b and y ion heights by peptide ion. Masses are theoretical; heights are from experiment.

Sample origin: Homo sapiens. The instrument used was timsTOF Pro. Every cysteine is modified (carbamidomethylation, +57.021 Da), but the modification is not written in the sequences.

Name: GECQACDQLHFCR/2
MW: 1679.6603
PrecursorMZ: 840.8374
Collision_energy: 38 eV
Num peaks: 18
335.150 59 y2
347.102 27 b3
475.161 36 b4
482.218 95 y3
546.198 96 b5
619.277 100 y4
706.228 38 b6
732.361 40 y5
821.255 27 b7
860.420 15 y6
949.314 28 b8
975.447 46 y7
1062.398 20 b9
1135.477 38 y8
1199.457 30 b10
1206.514 31 y9
1334.573 18 y10
1346.525 14 b11

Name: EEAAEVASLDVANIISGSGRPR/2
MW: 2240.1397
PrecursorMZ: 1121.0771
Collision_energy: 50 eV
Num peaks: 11
259.092 73 b2
272.172 100 y2
530.209 63 b5
629.278 80 b6
629.348 53 y6
700.315 44 b7
716.380 58 y7
900.431 59 b9
1056.591 51 y10
1226.696 62 y12
1541.839 76 y15

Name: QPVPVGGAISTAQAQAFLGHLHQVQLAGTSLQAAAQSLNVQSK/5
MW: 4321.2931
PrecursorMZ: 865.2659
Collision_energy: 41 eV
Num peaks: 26
226.119 29 b2
325.187 34 b3
362.203 34 y3
461.272 37 y4
487.767 37 y9(2+)
523.285 7 y10(2+)
575.315 44 y5
578.330 28 b6
622.833 31 y12(2+)
635.351 32 b7
688.399 100 y6
706.388 38 b8
722.891 37 y14(2+)
775.431 96 y7
819.472 21 b9
903.489 53 y8
906.504 22 b10
966.010 13 b20(2+)
974.527 49 y9
1007.550 24 y20(2+)
1007.552 22 b11
1045.564 38 y10
1078.589 28 b12
1116.601 30 y11
1196.651 6 y23(2+)
1268.675 28 b25(2+)

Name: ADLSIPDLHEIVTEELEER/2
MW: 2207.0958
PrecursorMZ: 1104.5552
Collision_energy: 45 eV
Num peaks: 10
387.187 59 b4
500.271 27 b5
675.331 37 y5
712.351 76 b7
804.373 29 y6
905.421 61 y7
962.494 65 b9
1004.490 100 y8
1117.573 59 y9
1204.621 30 b11

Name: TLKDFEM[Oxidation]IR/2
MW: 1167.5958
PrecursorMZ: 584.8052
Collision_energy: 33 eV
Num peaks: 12
215.139 42 b2
288.203 56 y2
435.238 100 y3
458.261 83 b4
564.281 35 y4
711.349 68 y5
734.372 62 b6
826.376 58 y6
881.407 55 b7
954.471 44 y7
994.491 34 b8
1067.555 38 y8

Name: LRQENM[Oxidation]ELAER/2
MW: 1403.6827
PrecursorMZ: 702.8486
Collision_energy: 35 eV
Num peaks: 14
270.192 36 b2
375.199 50 y3
398.251 48 b3
488.283 50 y4
527.294 57 b4
617.325 42 y5
641.337 100 b5
788.372 64 b6
878.404 33 y7
917.415 42 b7
1007.446 30 y8
1030.499 10 b8
1101.536 50 b9
1230.578 50 b10